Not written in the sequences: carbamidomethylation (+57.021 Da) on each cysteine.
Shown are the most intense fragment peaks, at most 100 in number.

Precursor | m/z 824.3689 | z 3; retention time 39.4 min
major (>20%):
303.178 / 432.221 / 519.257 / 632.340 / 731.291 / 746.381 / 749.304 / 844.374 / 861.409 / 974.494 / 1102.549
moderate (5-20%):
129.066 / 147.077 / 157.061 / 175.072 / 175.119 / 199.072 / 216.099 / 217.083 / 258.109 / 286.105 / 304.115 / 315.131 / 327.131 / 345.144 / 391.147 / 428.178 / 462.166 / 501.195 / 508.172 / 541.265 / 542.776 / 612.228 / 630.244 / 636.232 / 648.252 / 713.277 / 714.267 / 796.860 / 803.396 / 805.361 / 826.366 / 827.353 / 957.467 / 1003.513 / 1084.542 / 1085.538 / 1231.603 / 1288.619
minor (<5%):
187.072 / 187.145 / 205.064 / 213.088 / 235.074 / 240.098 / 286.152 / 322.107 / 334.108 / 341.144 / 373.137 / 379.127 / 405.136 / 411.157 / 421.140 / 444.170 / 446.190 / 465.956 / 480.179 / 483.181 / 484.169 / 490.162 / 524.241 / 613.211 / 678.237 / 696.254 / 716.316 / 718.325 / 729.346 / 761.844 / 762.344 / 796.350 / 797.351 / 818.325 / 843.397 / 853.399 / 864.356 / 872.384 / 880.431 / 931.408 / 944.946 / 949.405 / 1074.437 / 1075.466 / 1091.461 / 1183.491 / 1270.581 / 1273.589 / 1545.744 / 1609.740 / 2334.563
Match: SSESQETISSM[+15.9949]GEQLDNLSEQR
Confidence: confident
PTMs: oxidation on M11
Theoretical neutral mass: 2470.0766 Da
Precursor mass error: +3.4 ppm
Organism: Homo sapiens
Neutral mass: 2470.085 Da
Order taken from the database: Q5-E6
Peak labels: 147.077 = a2 | 157.061 = b2-H2O | 175.072 = b2 | 175.119 = y1 | 187.072 = int(GE) | 199.072 = int(SE-H2O) | 205.064 = int(M[+15.9949]G) | 216.099 = int(SQ) | 217.083 = int(SE) | 235.074 = int(SM[+15.9949]) | 240.098 = int(QE-H2O) | 258.109 = int(QE) | 286.105 = b3-H2O | 286.152 = y2-NH3 | 303.178 = y2 | 304.115 = b3 | 315.131 = int(GEQ) | 322.107 = int(SSM[+15.9949]) | 327.131 = int(ESQ-H2O) | 334.108 = int(M[+15.9949]GE) | 345.144 = int(ESQ) | 373.137 = b4-H2O | 379.127 = int(SSM[+15.9949]G) | 391.147 = b4 | 421.140 = int(SM[+15.9949]GE) | 432.221 = y3 | 446.190 = int(SQET) | 462.166 = int(M[+15.9949]GEQ) | 501.195 = b5-H2O | 519.257 = y4 | 542.776 = y9-H2O 2+ | 630.244 = b6-H2O | 632.340 = y5 | 648.252 = b6 | 718.325 = y12 2+ | 729.346 = y6-NH3 | 731.291 = b7-H2O | 746.381 = y6 | 749.304 = b7 | 761.844 = y13 2+ | 762.344 = y13 2+ isotope | 796.350 = y14-H2O 2+ | 796.860 = y14-NH3 2+ | 805.361 = y14 2+ | 843.397 = y7-H2O | 844.374 = b8-H2O | 853.399 = y15-NH3 2+ | 861.409 = y7 | 931.408 = b9-H2O | 949.405 = b9 | 957.467 = y8-NH3 | 974.494 = y8 | 1084.542 = y9-H2O | 1085.538 = y9-NH3 | 1102.549 = y9 | 1183.491 = b11 | 1231.603 = y10 | 1288.619 = y11 | 1609.740 = y14

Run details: The biological source of the sample is Homo sapiens. The peptide ions were fragmented by HCD.